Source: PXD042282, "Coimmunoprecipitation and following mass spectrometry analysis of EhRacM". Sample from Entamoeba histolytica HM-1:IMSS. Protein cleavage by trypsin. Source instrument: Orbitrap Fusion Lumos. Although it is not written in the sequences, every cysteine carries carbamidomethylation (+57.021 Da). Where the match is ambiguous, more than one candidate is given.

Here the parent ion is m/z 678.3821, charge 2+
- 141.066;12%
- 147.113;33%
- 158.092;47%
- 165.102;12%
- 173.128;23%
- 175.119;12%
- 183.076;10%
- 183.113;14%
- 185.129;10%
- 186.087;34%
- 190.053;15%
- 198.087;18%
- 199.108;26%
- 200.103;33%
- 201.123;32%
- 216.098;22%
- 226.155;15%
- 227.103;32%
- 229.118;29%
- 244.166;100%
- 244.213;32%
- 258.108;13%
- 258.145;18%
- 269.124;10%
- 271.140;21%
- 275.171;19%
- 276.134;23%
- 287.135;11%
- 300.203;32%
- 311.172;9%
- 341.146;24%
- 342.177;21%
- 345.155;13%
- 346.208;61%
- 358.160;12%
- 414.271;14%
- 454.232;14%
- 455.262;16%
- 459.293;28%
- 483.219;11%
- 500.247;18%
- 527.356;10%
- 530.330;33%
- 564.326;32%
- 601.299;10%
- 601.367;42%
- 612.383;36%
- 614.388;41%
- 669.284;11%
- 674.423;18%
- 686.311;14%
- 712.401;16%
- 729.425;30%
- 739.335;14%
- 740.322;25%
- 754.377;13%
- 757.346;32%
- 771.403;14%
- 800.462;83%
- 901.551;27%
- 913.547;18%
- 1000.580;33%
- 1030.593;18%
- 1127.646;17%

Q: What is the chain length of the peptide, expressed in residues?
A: Residue count: 12.

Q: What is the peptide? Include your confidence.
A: IDPENLFIGIPK
Chance of being right: 0.99
Lower-ranked matches: none

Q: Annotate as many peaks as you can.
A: y2 at 244.166, y1 at 147.113, a2 at 201.123, y10++ at 564.326, b2 at 229.118, y8 at 901.551, internal PEN at 341.146, y6 at 674.423, y9 at 1030.593, y10 at 1127.646, y2-H2O at 226.155, y4 at 414.271, internal PENL at 454.232, internal PENLF at 601.299, y5 at 527.356
Apparently also in the isolation window: NATNVDAAFQSIAQAAIAQK (3+, m/z 678.02): b2 at 186.087, y2 at 275.171, b3 at 287.135, y3 at 346.208, y4 at 459.293, b5 at 500.247, y5 at 530.330, y6 at 601.367, b7 at 686.311, y7 at 729.425, b8 at 757.346, y8 at 800.462, y9 at 913.547, y10 at 1000.580